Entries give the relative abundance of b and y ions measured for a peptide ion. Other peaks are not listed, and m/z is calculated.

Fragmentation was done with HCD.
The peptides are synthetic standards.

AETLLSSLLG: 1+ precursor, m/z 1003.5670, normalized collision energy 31
201.087 21 b2+
302.135 100 b3+
415.219 79 b4+
528.303 75 b5+
615.335 23 b6+
702.367 26 b7+
815.451 23 b8+

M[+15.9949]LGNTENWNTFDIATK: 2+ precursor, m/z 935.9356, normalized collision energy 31
147.113 28 y1+
248.160 61 y2+
261.127 84 b2+
318.148 31 b3+
319.198 100 y3+
432.191 29 b4+
432.282 62 y4+
533.239 14 b5+
547.309 58 y5+
662.281 5 b6+
694.377 46 y6+
795.425 52 y7+
909.468 80 y8+
962.404 12 b8+
1095.547 64 y9+
1209.590 58 y10+
1338.632 33 y11+
1439.680 32 y12+
1553.723 10 y13+
1610.745 25 y14+

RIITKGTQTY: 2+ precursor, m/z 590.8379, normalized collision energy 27
182.081 17 y1+
270.192 10 b2+
283.129 48 y2+
383.277 48 b3+
385.748 6 b7++
411.187 10 y3+
449.777 52 b8++
484.324 35 b4+
500.301 100 b9++
569.257 4 y5+
612.419 44 b5+
669.441 10 b6+
697.352 8 y6+
770.488 21 b7+
798.399 10 y7+
898.547 25 b8+
911.483 2 y8+
1024.567 4 y9+

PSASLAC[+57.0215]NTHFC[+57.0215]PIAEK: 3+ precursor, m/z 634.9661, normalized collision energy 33
147.113 100 y1+
185.092 91 b2+
256.129 27 b3+
276.155 39 y2+
343.161 15 b4+
347.193 88 y3+
527.282 9 b6+
557.329 88 y5+
673.784 32 b12++
688.808 56 y11++
717.360 48 y6+
724.326 59 y12++
780.869 36 y13++
824.385 61 y14++
859.903 38 y15++
864.428 68 y7+
903.419 100 y16++
1001.487 57 y8+
1102.535 18 y9+
1376.609 14 y11+
1447.646 11 y12+

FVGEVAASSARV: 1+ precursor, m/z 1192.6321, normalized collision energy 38
247.144 100 b2+
274.187 17 y2+
304.166 64 b3+
345.224 15 y3+
432.257 14 y4+
433.208 90 b4+
519.289 15 y5+
532.277 21 b5+
590.326 12 y6+
603.314 22 b6+
661.363 48 y7+
674.351 15 b7+
760.431 50 y8+
761.383 4 b8+
946.495 10 y10+
1045.564 8 y11+
1075.553 44 b11+